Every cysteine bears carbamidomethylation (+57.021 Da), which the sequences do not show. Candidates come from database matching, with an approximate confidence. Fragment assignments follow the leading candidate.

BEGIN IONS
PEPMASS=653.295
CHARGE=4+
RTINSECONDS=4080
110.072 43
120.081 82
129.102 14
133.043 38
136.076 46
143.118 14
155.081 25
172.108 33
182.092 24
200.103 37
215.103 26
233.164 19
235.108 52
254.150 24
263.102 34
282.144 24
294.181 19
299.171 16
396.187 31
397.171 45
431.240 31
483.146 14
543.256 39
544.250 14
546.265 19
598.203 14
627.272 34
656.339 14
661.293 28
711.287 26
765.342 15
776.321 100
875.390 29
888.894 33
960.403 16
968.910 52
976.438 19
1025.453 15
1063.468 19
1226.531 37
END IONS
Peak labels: 294.18 -> y2 +FK | 431.24 -> y3 +H | 546.27 -> y4 +D | 661.29 -> y5 +D | 776.32 -> y6 +D | 875.39 -> y7 +V | 976.44 -> y8 +T | 1063.47 -> y9 +S | 1226.53 -> y10 +Y | 888.89 -> y15 2+ | 968.91 -> y16 2+ +C | 1025.45 -> y17 2+ +L | 200.10 -> b2 +QA | 299.17 -> b3 +V | 129.10 -> y1-H2O | 960.40 -> y16-NH3 2+ | 182.09 -> b2-H2O | 282.14 -> b3-NH3 | 396.19 -> b4-H2O | 397.17 -> b4-NH3 | 543.26 -> b5-H2O | 656.34 -> b6-H2O | 627.27 -> b11-H2O 2+ | 765.34 -> b13-H2O 2+ | 172.11 -> a2 | 215.10 -> int(VD) | 235.11 -> int(DF-CO) | 263.10 -> int(DF) | 483.15 -> int(DDDH) | 110.07 -> imm H | 120.08 -> imm F | 133.04 -> imm C(cam) | 136.08 -> imm Y
Best candidate: QAVDFLCNEGHIYSTVDDDHFK - 0.99
Mods: only the fixed ones
Elemental formula: C114H164N30O39S
Calculated monoisotopic mass: 2609.1493 Da
Bonds covered: 14 of 21
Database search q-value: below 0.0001

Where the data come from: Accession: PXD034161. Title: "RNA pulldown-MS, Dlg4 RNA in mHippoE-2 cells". The sample analysed here came from Mus musculus. Sample conditions: strain: mHippoE-2; material: hippocampal cell line lysate; extract: RNA pulldown, streptavidin-agarose, biotin elution. Peptides were produced with trypsin as the protease. The instrument was Q Exactive HF.